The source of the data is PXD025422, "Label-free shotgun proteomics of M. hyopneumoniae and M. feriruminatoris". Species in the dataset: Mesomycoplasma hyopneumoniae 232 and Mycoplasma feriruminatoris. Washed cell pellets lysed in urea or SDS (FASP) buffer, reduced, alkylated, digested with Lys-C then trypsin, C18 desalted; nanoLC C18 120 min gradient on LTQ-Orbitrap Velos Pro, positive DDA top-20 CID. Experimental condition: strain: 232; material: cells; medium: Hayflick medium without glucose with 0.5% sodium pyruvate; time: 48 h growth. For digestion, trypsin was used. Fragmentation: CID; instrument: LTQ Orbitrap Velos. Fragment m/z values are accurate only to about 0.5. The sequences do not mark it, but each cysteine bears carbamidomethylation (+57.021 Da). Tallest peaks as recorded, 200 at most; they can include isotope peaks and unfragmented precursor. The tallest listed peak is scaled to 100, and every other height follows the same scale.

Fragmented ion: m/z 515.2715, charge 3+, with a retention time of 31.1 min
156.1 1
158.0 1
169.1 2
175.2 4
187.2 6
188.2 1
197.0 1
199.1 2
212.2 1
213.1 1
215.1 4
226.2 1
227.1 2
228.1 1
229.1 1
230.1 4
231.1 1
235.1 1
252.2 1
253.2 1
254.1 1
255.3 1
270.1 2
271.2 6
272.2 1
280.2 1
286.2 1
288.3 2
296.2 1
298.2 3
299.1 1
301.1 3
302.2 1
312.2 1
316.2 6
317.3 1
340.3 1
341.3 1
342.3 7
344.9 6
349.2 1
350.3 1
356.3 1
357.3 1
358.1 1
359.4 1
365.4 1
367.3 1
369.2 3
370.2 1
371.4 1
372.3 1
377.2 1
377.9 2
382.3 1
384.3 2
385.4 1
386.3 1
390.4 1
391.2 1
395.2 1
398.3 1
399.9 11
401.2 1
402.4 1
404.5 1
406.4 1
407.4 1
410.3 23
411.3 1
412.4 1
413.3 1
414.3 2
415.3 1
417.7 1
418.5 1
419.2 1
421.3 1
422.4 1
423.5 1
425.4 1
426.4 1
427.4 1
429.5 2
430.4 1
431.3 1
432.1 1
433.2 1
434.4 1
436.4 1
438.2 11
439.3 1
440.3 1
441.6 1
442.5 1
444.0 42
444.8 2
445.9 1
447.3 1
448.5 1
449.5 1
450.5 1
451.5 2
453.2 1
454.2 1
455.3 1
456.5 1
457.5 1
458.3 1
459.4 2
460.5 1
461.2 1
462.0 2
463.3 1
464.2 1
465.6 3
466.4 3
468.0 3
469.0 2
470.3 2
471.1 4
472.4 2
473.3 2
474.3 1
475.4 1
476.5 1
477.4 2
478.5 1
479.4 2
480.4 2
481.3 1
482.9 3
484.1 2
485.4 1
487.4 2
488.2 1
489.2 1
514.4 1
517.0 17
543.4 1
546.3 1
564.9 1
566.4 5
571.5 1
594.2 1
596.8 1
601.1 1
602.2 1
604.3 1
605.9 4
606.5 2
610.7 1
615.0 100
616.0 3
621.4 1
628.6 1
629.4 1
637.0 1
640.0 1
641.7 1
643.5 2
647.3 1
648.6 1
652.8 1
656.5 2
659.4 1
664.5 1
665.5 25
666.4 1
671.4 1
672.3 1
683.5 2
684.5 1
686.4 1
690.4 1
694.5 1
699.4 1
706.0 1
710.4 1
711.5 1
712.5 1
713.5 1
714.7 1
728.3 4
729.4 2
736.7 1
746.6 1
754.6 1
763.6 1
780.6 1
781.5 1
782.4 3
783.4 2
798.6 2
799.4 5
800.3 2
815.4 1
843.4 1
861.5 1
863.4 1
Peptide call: DVTPVPHN[Deamidated]GTRPPR, probable, 95%
Modifications: deamidation on N8; Chemical formula: C66H106N22O21; Calculated mass: 1542.7903 Da; Intensity explained: 52%; Bond coverage: 7 of 13; Protein match: Small ribosomal subunit protein uS11 (rpsK, Q601J0); Observed mass: 1542.793 Da; Stretches of unproven order: D1-V2, V5-H7, G9-R11
Peaks accounted for: 615.0 y_11^2+, 444.0 y_12^3+, 665.5 y_12^2+, 410.3 y_11^3+, 399.9 y_7^2+, 438.2 y_12-H2O^3+, 316.2 b_3, 187.2 a_2, 566.4 y_10^2+, 215.1 b_2, 728.3 b_7-H2O, 175.2 y_1, 369.2 y_3, 298.2 b_3-H2O, 683.5 y_6, 729.4 b_7-H2O 13C, 684.5 y_6 13C, 370.2 y_3 13C